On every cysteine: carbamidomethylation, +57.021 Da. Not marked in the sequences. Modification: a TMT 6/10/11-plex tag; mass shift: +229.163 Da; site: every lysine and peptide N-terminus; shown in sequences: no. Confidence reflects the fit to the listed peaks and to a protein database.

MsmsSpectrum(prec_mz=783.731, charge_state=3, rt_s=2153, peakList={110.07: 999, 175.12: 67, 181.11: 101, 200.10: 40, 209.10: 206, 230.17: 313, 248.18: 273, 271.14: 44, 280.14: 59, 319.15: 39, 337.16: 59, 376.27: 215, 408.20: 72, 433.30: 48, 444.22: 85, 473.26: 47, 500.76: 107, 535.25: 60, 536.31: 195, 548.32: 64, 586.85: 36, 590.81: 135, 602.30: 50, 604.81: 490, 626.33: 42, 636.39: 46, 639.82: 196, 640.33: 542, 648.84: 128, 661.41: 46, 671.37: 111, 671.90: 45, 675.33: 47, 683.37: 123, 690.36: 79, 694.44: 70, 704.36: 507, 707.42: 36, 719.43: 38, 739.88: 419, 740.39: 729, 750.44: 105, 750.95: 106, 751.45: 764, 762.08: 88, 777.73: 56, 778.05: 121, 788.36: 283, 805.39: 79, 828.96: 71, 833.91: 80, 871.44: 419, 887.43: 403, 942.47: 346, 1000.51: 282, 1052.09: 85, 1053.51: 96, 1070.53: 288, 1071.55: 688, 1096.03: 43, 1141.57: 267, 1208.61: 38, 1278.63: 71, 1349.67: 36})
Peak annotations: {"y1 +K": 376.27, "y2 +C": 536.31, "y3 +F": 683.37, "y4 +G": 740.39, "y5 +M": 871.44, "y6 +A": 942.47, "y7 +Q": 1070.53, "y8 +A": 1141.57, "y9 +H": 1278.63, "y9++": 639.82, "y10 +A": 1349.67, "y10++": 675.33, "b2 +NE": 473.26, "b3 +E": 602.30, "b5 +GE": 788.36, "b6 +V": 887.43, "b7 +I": 1000.51, "b8 +A": 1071.55, "b9 +H": 1208.61, "b9++": 604.81, "b10++ +A": 640.33, "b11++ +Q": 704.36, "b12++ +A": 739.88, "b13++ +M": 805.39, "b14++ +G": 833.91, "y7-NH3": 1053.51, "precursor-H2O+++": 777.73, "precursor-NH3+++": 778.05, "int. AH-CO": 181.11, "int. AQ": 200.10, "int. AH": 209.10, "int. AQA": 271.14, "int. AHA": 280.14, "int. HAQ": 337.16, "int. AHAQ": 408.20, "imm H": 110.07, "whole tag": 230.17}
First choice: NEEGEVIAHAQAMGFCK (confident, 99%)
Molecular formula: C95[13C]8H163N25[15N]2O31S2 | Matched intensity: 76% | Precursor neutral mass: 2348.171 Da | Stretches of unproven order: N1-E2, G4-E5

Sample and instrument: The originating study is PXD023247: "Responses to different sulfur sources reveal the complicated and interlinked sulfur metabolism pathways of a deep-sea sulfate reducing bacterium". Organism of origin: Oceanidesulfovibrio marinus. The sample: run type: fraction series; strain: CS1; material: cells. The proteins were cleaved with trypsin. Fragmentation by HCD; spectra measured on Q Exactive Plus.